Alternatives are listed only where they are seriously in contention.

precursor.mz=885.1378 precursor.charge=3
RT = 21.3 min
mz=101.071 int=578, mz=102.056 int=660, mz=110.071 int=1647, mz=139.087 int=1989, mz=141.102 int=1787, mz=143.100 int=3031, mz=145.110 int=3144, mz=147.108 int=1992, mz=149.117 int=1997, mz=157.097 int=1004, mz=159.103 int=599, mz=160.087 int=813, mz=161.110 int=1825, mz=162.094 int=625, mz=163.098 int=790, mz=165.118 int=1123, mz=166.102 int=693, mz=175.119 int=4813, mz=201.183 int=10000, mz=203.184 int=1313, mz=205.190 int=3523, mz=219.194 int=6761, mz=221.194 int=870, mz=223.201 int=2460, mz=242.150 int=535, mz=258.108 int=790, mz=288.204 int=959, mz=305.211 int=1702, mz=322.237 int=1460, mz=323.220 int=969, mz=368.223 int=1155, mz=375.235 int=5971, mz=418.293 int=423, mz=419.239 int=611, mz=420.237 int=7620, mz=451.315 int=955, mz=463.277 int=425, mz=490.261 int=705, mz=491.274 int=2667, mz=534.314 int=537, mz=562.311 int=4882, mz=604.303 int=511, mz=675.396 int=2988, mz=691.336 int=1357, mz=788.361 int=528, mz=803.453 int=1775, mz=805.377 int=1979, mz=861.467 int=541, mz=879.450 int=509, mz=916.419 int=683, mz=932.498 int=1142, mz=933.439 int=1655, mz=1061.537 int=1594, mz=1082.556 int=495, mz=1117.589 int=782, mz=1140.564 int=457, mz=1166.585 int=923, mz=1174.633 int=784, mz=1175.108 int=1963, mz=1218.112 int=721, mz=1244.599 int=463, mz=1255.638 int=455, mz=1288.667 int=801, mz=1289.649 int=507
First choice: [+304.2054]-DAALQEELNK[+304.2054]QNSNDSLR, secure, 99%
Modifications: an iTRAQ 8-plex tag on the N-terminus and an iTRAQ 8-plex tag on K10
Chemical formula: C96[13C]14H185N33[15N]2O40
Calculated mass: 2652.3928 Da
Matched intensity: 48%
Bond coverage: 17 of 17
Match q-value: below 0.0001
Precursor neutral mass: 2652.392 Da
Order not shown by the fragments: none
Ion assignments: 101.071 = imm Q; 102.056 = imm E; 175.119 = y1; 242.150 = int. LQ; 258.108 = int. QE; 288.204 = y2; 305.211 = intact tag; 375.235 = y3; 420.237 = b1; 463.277 = a2; 490.261 = y4; 491.274 = b2; 534.314 = a3; 562.311 = b3; 604.303 = y5; 675.396 = b4; 691.336 = y6; 788.361 = y7-NH3; 803.453 = b5; 805.377 = y7; 861.467 = y12^2; 879.450 = p-NH3^3; 916.419 = y8-NH3; 932.498 = b6; 933.439 = y8; 1061.537 = b7; 1117.589 = y17^2; 1174.633 = b8; 1175.108 = b16-NH3^2; 1288.667 = b9

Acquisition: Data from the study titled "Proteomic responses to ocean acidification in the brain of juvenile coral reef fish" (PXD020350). Sample from Acanthochromis polyacanthus. Sample details: material: whole brain; time: juvenile, 5 weeks old; extract: protein, tryptic peptides, SCX fractionated; mixed channels: control and elevated CO2 (short-term, long-term, inter-generational) for sensitive and tolerant parental phenotypes. Digest: trypsin. For these measurements the instrument was Q Exactive HF.